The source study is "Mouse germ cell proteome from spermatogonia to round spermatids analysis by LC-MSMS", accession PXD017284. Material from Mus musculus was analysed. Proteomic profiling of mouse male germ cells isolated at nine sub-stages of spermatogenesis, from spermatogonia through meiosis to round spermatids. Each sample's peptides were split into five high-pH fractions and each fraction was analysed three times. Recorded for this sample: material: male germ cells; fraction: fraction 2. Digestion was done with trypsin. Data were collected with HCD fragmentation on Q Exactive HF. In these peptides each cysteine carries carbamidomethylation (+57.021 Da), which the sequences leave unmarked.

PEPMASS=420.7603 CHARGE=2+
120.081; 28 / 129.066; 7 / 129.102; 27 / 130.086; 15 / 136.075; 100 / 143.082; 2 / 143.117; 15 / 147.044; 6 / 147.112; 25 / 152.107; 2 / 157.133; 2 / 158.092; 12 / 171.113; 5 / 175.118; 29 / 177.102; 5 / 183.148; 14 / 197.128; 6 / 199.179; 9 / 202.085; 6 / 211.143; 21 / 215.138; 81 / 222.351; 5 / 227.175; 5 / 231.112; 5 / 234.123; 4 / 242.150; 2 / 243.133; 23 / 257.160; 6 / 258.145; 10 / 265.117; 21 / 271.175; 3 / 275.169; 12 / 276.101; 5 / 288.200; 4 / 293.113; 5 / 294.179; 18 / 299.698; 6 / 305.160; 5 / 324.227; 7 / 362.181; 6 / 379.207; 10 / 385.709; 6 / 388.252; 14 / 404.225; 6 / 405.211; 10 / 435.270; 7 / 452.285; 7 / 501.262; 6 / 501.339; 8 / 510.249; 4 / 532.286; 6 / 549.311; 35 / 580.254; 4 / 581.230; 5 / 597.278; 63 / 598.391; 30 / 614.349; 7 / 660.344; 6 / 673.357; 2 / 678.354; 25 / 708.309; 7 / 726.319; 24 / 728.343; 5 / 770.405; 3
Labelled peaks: 147.112 is y1 +K, 275.169 is y2 +Q, 388.252 is y3 +L, 501.339 is y4 +L, 598.391 is y5 +P, 299.698 is y5^2, 243.133 is b2 +LE, 129.102 is y1-18, 130.086 is y1-17, 257.160 is y2-18, 258.145 is y2-17, 215.138 is a2, 324.227 is int(PLL), 452.285 is int(PLLQ)
Likeliest peptide: LEPLLQK
Estimated confidence: 98%
Lower-ranked matches: none close
Mods: none | Calculated mass: 839.5117 Da | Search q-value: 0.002 | Measured neutral mass: 839.506 Da | Order not fixed by the main ion series: L1-E2
Probable second peptide in the scan: LESMGFR, charge 2, m/z 420.20; its peaks: 175.118 is y1, 379.207 is y3, 510.249 is y4, 597.278 is y5, 726.319 is y6